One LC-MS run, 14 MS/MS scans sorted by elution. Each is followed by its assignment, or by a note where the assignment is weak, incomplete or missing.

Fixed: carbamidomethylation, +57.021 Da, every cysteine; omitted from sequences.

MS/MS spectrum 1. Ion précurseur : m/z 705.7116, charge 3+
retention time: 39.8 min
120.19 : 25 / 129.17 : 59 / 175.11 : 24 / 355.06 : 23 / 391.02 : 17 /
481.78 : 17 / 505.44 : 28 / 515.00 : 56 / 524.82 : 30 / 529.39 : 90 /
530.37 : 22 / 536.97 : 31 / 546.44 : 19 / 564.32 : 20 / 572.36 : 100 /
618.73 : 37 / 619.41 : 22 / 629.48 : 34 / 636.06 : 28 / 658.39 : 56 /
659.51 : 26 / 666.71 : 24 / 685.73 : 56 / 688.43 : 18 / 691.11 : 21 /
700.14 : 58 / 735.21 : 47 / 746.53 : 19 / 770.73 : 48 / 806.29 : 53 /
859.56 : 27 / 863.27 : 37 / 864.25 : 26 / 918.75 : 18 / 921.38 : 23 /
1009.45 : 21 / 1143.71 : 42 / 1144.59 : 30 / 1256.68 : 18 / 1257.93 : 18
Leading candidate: FDKNAAVLIN[Deamidated]NQKEPVGTR - medium; alternatively FDKNAAVLINN[Deamidated]QKEPVGTR - very low; alternatively FDKNAAVLINNQ[Deamidated]KEPVGTR - very low
The doubt is over which residue is modified.
Annotated peaks, assuming the first:
120.19  imm(F)
175.11  y1
391.02  b3
505.44  b4
515.00  y9^2
529.39  y5
530.37  y5 M+1
572.36  y10^2
618.73  y17^3
619.41  a6
658.39  y6
659.51  y6 M+1
685.73  y12^2
700.14  precursor-18^3
735.21  y13^2
746.53  b7
770.73  y14^2
806.29  y15^2
859.56  b8
863.27  y16^2
1143.71  y10
1144.59  y10 M+1
1256.68  y11

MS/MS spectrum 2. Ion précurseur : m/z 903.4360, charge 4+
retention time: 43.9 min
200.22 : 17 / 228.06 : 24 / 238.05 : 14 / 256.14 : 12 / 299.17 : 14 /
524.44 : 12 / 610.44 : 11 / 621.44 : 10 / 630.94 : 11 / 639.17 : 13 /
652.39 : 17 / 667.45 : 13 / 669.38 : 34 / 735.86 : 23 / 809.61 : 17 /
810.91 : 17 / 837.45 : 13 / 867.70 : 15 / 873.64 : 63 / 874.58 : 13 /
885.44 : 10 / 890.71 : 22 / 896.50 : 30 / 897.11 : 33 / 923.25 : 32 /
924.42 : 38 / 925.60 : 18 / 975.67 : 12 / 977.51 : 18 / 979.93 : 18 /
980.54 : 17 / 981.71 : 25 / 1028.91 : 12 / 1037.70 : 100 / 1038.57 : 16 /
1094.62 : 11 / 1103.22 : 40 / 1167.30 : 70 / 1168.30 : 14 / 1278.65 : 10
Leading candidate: NLAGGQQPASPGTVGAMN[Deamidated]NVGAGQGVGNKPGSDQTSSAK - very low; alternatively NLAGGQQPASPGTVGAMNN[Deamidated]VGAGQGVGNKPGSDQTSSAK - very low; alternatively NLAGGQQPASPGTVGAMNNVGAGQGVGN[Deamidated]KPGSDQTSSAK - very low; alternatively NLAGGQQPASPGTVGAMNNVGAGQ[Deamidated]GVGNKPGSDQTSSAK - very low
The doubt is over which residue is modified.
Annotated peaks, assuming the first:
200.22  a2 or y2-18
228.06  b2
299.17  b3
610.44  y12^2
621.44  y6
652.39  b7-17
669.38  b7
735.86  y23^3
809.61  y17^2
837.45  b9
873.64  y19^2
896.50  y29^3 or a10
923.25  y20^2
924.42  b10
925.60  b10 M+1
977.51  y10
979.93  y21^2
981.71  y32^3
1037.70  y22^2
1103.22  y23^2
1167.30  y25^2
1278.65  b14

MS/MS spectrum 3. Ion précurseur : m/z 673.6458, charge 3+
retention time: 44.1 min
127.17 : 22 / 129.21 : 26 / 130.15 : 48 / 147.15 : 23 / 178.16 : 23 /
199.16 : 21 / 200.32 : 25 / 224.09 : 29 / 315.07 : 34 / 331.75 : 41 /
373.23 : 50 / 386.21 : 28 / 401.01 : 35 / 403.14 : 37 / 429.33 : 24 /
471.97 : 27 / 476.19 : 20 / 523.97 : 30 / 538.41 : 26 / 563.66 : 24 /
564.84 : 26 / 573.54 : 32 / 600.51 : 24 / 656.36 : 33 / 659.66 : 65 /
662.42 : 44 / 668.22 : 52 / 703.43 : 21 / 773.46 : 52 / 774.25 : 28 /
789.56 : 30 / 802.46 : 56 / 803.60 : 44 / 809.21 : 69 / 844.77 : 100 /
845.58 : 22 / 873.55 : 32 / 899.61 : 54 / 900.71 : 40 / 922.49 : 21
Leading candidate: [Carbamyl]-CKAAGNCWEPKPGFPEK - very low; alternatively CK[Carbamyl]AAGNCWEPKPGFPEK - very low
The doubt is over which residue is modified.
Annotated peaks, assuming the first:
129.21  y1-18
147.15  y1
373.23  y3
386.21  b3-17
403.14  b3
563.66  y15^3
773.46  y13^2
802.46  y7
809.21  y14^2
844.77  y15^2
899.61  y8

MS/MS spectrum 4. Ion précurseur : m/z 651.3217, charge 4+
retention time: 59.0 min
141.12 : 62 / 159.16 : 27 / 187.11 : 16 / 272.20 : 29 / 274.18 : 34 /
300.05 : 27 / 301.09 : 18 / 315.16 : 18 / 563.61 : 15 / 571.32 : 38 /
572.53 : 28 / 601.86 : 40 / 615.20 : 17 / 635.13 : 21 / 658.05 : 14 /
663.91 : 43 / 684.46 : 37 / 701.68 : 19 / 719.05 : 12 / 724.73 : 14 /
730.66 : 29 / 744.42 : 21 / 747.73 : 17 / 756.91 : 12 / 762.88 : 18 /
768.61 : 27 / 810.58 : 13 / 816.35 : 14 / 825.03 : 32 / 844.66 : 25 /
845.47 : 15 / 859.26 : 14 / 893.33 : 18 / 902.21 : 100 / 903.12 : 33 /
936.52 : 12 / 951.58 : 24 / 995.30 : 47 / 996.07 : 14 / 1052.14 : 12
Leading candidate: IWNSLSVN[Deamidated]GHSDQVQHDLPAEVR - low; alternatively IWNSLSVNGHSDQVQ[Deamidated]HDLPAEVR - very low; alternatively IWNSLSVNGHSDQ[Deamidated]VQHDLPAEVR - very low
The doubt is over which residue is modified.
Annotated peaks, assuming the first:
159.16  imm(W)
272.20  a2
274.18  y2
300.05  b2
563.61  y15^3
571.32  y5
601.86  y16^3
663.91  y18^3
684.46  y6
701.68  y19^3
730.66  y20^3
747.73  y13^2
768.61  y21^3
816.35  y14^2
825.03  b15-18^2
844.66  y15^2
902.21  y16^2
936.52  y8
995.30  y18^2

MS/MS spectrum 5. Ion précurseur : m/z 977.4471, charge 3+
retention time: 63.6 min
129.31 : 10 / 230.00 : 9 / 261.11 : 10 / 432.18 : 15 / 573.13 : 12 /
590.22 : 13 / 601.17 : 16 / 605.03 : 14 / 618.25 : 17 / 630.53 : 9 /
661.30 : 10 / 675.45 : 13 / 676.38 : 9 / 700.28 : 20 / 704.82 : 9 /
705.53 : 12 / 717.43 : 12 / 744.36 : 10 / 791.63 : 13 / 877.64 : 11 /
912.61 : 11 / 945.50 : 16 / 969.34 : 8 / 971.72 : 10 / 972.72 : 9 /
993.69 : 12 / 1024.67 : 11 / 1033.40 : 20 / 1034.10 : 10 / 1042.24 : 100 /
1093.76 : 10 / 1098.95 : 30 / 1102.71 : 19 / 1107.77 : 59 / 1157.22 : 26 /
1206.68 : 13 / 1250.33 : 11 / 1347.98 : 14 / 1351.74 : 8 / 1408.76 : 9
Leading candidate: SDDNWVMPGKNYDSN[Deamidated]NFSDLKQINK - medium; alternatively SDDNWVMPGKNYDSNN[Deamidated]FSDLKQINK - very low
The doubt is over which residue is modified.
Annotated peaks, assuming the first:
261.11  y2
432.18  b4
590.22  a5
601.17  y15^3 or b5-17
618.25  b5
630.53  y5
661.30  y11^2
700.28  b6-17
717.43  b6
945.50  y8 or b8
971.72  precursor-18^3
993.69  y17^2 or b17^2
1042.24  y18^2
1098.95  y19-18^2 or y19-17^2
1107.77  y19^2
1157.22  y20^2
1206.68  y10
1250.33  y21^2
1408.76  y12

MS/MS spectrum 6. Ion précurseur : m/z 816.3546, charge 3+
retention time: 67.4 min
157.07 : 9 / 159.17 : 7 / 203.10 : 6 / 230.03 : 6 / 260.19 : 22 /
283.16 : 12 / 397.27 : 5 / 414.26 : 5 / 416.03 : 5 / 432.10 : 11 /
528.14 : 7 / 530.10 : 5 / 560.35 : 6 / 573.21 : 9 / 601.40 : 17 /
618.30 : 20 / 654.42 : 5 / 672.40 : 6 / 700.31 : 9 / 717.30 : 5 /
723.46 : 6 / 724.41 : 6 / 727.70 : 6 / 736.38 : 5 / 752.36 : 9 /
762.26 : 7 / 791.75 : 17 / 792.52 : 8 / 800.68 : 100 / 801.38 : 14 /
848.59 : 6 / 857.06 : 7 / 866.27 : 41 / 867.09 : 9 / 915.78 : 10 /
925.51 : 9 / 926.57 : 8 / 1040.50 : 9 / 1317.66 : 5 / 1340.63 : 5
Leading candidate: SDDNWVMPGKNYDSNN[Deamidated]FSDLK - low; alternatively SDDNWVMPGKNYDSN[Deamidated]NFSDLK - low
The doubt is over which residue is modified.
Annotated peaks, assuming the first:
159.17  imm(W)
203.10  b2
260.19  y2
414.26  b4-18
432.10  b4
618.30  b5
700.31  b6-17
717.30  b6
723.46  y12^2
724.41  y6
791.75  y14-18^2 or y14-17^2
800.68  y14^2
857.06  y15-18^2
866.27  y15^2
915.78  y16^2
925.51  y8
1040.50  y9
1317.66  y11

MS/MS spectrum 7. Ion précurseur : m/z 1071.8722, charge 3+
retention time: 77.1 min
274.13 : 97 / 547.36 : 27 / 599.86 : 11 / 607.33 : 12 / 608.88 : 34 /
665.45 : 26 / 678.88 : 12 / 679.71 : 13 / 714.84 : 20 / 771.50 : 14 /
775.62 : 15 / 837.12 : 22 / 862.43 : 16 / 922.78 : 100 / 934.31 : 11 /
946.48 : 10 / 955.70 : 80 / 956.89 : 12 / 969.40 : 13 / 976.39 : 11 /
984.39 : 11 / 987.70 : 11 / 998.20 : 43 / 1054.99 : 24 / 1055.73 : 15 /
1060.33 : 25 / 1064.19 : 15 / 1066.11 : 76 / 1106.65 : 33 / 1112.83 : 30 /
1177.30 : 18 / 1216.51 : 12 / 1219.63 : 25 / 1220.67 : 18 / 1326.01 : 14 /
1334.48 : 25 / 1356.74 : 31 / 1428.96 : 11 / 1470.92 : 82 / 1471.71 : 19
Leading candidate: YAN[Deamidated]GRPVEVTQIVLSTQHLDESLDSADVR - low
Annotated peaks:
274.13  y2
547.36  y5
608.88  b11^2
665.45  b12^2
678.88  y12^2
714.84  b13^2
771.50  b14^2
775.62  y7
837.12  y15^2
862.43  y8
955.70  y26^3
987.70  b9
998.20  b18^2
1066.11  precursor-18^3
1106.65  y10
1216.51  b11
1219.63  y11
1220.67  y11 M+1
1334.48  b24^2
1356.74  y12
1428.96  b13
1470.92  b27^2

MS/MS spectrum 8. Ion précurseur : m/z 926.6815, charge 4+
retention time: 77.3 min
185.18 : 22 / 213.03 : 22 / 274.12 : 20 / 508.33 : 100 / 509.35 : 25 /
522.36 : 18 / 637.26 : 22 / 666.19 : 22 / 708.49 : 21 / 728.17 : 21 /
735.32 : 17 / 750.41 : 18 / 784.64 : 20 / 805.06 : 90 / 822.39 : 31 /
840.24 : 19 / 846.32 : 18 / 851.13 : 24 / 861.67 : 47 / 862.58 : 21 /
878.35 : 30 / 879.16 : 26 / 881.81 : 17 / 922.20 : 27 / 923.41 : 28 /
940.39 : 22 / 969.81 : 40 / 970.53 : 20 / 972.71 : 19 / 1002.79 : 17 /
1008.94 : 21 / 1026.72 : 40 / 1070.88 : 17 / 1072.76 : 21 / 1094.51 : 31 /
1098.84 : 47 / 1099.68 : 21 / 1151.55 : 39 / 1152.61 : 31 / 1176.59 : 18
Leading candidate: VIDGFM[Oxidation]AQTGDPTGTGSGGSELPDLNAEFNAEPHVR at M+1 - fairly high
Modifications: oxidation on M6 | Formula: C157H240N44O58S | Share of listed intensity explained: 61% | Bonds covered: 14 of 35 | Order taken from the database: V1-I2, D3-M6, T9-D11, P12-T15, G16-S17, G18-E21, P23-F29, P33-H34, V35-R36
Annotated peaks:
185.18  a2
213.03  b2
274.12  y2
508.33  y4
509.35  y4 M+1
637.26  y5
708.49  y6
750.41  b7
805.06  y14^2
822.39  y7
861.67  y15^2
878.35  b8
922.20  precursor-18^4
969.81  y17^2 or y8
1008.94  y30^3
1026.72  y19^2
1098.84  y21^2
1151.55  b11
1152.61  b11 M+1

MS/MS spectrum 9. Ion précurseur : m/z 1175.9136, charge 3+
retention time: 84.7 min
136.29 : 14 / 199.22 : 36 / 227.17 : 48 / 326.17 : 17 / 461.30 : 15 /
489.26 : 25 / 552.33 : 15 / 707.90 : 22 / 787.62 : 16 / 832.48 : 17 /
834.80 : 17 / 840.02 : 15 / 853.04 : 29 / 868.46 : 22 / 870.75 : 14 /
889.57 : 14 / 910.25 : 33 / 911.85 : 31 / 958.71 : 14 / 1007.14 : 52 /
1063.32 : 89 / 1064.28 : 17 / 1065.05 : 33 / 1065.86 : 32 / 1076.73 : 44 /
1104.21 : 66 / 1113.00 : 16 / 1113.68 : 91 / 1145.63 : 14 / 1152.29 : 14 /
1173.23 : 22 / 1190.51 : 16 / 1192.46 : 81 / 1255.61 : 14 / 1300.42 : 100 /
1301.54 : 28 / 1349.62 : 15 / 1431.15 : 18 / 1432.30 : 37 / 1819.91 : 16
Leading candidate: LLLPDLYVSESAPN[Deamidated]GHPFAHAGGSGSWIGANYAR - very low; alternatively LLLPDLYVSESAPNGHPFAHAGGSGSWIGANYAR[Deamidated] - very low
The doubt is over which residue is modified.
Annotated peaks, assuming the first:
136.29  imm(Y)
199.22  a2
227.17  b2
326.17  y6^2
552.33  b5
910.25  y18^2
1007.14  y20^2
1063.32  y31^3
1104.21  y22-18^2
1113.00  y22^2
1173.23  b23^2
1192.46  y24^2
1300.42  y26^2
1349.62  y27^2 or y14-17
1431.15  y28^2

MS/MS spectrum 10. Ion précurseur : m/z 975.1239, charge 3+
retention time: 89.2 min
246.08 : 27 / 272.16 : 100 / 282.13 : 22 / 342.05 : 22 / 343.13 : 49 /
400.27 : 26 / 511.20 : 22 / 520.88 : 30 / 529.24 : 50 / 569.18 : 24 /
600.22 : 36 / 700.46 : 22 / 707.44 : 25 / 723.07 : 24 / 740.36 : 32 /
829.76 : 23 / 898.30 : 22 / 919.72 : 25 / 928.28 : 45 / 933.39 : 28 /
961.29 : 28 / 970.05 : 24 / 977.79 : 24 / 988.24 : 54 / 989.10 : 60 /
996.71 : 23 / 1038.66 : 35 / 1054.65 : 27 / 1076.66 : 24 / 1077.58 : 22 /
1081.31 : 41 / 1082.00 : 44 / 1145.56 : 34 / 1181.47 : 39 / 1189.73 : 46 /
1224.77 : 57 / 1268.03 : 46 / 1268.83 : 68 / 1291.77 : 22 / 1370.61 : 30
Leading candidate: [Carbamyl]-DIAGEAAEGLVCDVANDNGGGQVVLSGHR - low
Annotated peaks:
272.16  b2
343.13  b3
400.27  b4
511.20  b5-18
529.24  b5
569.18  y5
600.22  b6
928.28  y18^2
977.79  y19^2 or b20-18^2

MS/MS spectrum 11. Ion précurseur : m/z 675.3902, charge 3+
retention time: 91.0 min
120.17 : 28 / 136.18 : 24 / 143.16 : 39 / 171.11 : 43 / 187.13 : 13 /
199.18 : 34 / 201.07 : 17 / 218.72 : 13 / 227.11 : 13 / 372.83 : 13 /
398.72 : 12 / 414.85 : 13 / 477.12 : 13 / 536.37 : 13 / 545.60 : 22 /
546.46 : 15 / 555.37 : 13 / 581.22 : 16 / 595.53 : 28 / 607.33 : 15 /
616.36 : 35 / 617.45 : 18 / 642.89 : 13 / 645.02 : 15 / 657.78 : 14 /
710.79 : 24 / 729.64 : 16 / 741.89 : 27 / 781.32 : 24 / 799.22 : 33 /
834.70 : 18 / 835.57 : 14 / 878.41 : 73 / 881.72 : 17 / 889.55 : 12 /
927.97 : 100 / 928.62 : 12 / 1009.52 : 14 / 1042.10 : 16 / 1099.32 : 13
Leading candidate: AVVSAN[Deamidated]RLELLQIAEAVAR - low; alternatively AVVSANRLELLQ[Deamidated]IAEAVAR - low
The doubt is over which residue is modified.
Annotated peaks, assuming the first:
143.16  a2
171.11  b2
477.12  y9-18^2
545.60  y5
607.33  y11^2
616.36  y6
617.45  y6 M+1
729.64  y7
741.89  y13^2
799.22  y14^2
834.70  y15^2
878.41  y16^2
927.97  y17^2

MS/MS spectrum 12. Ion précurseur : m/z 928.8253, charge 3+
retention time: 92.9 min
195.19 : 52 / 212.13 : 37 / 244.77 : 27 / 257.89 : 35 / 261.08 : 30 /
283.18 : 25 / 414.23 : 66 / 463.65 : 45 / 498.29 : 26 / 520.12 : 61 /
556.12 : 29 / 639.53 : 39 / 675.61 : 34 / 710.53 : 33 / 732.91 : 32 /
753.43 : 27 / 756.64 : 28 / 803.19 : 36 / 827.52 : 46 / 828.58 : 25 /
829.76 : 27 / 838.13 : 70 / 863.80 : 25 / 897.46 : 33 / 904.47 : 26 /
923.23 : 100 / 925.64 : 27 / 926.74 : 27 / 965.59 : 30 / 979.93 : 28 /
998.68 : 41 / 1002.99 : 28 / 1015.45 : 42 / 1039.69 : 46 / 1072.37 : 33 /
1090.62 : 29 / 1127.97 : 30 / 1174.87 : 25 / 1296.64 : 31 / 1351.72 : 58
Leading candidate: HGFTSLLAVIAPNLPCKPN[Deamidated]TLMFNK - medium; alternatively HGFTSLLAVIAPN[Deamidated]LPCKPNTLMFNK - very low
The doubt is over which residue is modified.
Annotated peaks, assuming the first:
195.19  b2
261.08  y2
414.23  b8^2
556.12  b11^2
753.43  y6
756.64  b7
827.52  b8
828.58  b8 M+1
838.13  y14^2
923.23  precursor-18^3
965.59  y8
979.93  y17^2
1015.45  y18^2
1039.69  b10
1127.97  y20^2

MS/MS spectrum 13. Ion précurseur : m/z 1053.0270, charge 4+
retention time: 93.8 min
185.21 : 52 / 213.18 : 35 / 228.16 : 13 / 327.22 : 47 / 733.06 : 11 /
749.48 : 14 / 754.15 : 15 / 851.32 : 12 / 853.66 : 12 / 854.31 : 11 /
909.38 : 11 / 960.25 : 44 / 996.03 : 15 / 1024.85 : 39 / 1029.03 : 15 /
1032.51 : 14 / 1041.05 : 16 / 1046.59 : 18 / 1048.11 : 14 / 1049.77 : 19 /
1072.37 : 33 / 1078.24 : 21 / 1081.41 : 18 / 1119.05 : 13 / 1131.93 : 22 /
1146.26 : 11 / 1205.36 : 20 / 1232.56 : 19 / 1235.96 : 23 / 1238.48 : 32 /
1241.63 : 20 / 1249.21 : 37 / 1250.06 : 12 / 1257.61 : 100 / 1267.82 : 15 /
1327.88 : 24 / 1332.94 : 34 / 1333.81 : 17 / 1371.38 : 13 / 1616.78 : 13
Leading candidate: LVNLGNATGHPSFVM[Oxidation]SASFTNQTLAQIELWTN[Deamidated]PGKYER - very low; alternatively LVNLGNATGHPSFVM[Oxidation]SASFTN[Deamidated]QTLAQIELWTNPGKYER - very low; alternatively LVNLGNATGHPSFVM[Oxidation]SASFTNQ[Deamidated]TLAQIELWTNPGKYER - very low; alternatively LVNLGNATGHPSFVM[Oxidation]SASFTNQTLAQ[Deamidated]IELWTNPGKYER - very low
The doubt is over which residue is modified.
Annotated peaks, assuming the first:
185.21  a2
213.18  b2
327.22  b3
749.48  y6
754.15  y12^2
853.66  y14^2
1024.85  b20^2 or y17^2
1046.59  a11
1072.37  b21-18^2 or y28-18^3
1078.24  y28^3
1081.41  b21^2 or y18^2
1131.93  y19^2
1205.36  y20^2
1238.48  y33^3
1249.21  y21^2
1257.61  y34^3
1332.94  y36^3
1616.78  y28^2 or y13-18

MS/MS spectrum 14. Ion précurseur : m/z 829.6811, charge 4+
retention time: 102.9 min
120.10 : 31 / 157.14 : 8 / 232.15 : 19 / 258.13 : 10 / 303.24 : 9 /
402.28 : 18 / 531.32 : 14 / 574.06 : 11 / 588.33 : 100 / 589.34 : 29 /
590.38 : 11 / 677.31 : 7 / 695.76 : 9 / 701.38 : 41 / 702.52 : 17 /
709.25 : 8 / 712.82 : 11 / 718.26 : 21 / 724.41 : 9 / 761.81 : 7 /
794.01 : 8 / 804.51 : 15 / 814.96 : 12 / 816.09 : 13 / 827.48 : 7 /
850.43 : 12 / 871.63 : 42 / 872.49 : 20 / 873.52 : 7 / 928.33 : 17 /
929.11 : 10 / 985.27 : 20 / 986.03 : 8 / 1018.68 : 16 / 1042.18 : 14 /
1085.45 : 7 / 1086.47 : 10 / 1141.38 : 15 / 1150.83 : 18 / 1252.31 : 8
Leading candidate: [Carbamyl]-LTVDAVKEREEWELLNNSQFGLLGEVAGR - medium
Annotated peaks:
120.10  imm(F)
157.14  b1
232.15  y2
258.13  b2
303.24  y3
402.28  y4
531.32  y5
574.06  y11^2
588.33  y6
589.34  y6 M+1
701.38  y7
702.52  y7 M+1
724.41  b18^3
814.96  b13^2
816.09  b20^3
871.63  y9 or b14^2
928.33  b15^2
985.27  b16^2
1018.68  y10
1042.18  b17^2
1085.45  b18^2

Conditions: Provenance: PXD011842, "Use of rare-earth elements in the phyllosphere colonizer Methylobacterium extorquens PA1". The material is from Methylorubrum extorquens PA1. Conditions of this sample: strain: PA1; material: bacterial cells. The digest was prepared with trypsin. Peptides were fragmented with HCD and the spectra were recorded on Orbitrap Fusion. MS2 resolution: low (0.5 m/z tolerance).